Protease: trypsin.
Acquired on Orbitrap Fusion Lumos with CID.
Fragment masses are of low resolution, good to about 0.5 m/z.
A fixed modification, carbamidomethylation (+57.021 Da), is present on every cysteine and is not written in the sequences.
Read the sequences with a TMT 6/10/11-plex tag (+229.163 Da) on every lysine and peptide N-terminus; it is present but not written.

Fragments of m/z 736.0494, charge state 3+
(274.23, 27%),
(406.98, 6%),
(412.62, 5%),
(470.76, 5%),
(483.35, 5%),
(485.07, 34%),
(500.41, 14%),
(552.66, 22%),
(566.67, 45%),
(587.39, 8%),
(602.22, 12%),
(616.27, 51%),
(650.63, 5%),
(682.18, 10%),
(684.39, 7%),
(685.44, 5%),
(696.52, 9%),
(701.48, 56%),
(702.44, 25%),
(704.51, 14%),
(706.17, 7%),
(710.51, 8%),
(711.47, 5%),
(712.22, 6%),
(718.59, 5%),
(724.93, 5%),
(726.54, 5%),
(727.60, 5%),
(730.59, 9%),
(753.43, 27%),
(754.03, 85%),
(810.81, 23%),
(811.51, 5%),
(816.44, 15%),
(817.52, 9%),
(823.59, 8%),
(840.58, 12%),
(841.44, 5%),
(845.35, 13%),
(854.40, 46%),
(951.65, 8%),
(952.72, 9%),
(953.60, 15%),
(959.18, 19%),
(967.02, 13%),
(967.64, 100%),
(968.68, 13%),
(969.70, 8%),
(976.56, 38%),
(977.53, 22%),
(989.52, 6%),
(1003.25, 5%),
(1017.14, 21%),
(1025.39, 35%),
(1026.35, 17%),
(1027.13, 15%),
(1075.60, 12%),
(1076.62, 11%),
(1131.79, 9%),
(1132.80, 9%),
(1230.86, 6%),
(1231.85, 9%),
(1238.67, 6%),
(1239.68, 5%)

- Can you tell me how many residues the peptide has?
  A total of 16 residues.

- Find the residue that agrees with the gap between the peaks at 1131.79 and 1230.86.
  The observed gap, 99.07, agrees with the residue mass of valine (V), 99.07.

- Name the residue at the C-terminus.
  R, arginine.

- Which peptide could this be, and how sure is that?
  LRPMLQYVCDNSPEVR
Estimated confidence: 0.99

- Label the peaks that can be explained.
  701.48 -> y6; 616.27 -> b8++; 854.40 -> y14++ or b12++; 566.67 -> b7++; 976.56 -> y8; 485.07 -> b6++; 274.23 -> y2; 753.43 -> b10++; 702.44 -> y6 13C; 810.81 -> b11++; 977.53 -> y8 13C; 816.44 -> y7; 500.41 -> y4; 967.02 -> b14++; 840.58 -> b5; 1075.60 -> y9; 817.52 -> y7 13C; 1131.79 -> b7; 710.51 -> b4-NH3; 587.39 -> y5; 951.65 -> b6-NH3; 823.59 -> b5-NH3; 1230.86 -> b8; 1238.67 -> y10; 1239.68 -> y10 13C; 841.44 -> b5 13C; 711.47 -> b4-NH3 13C; 483.35 -> y4-NH3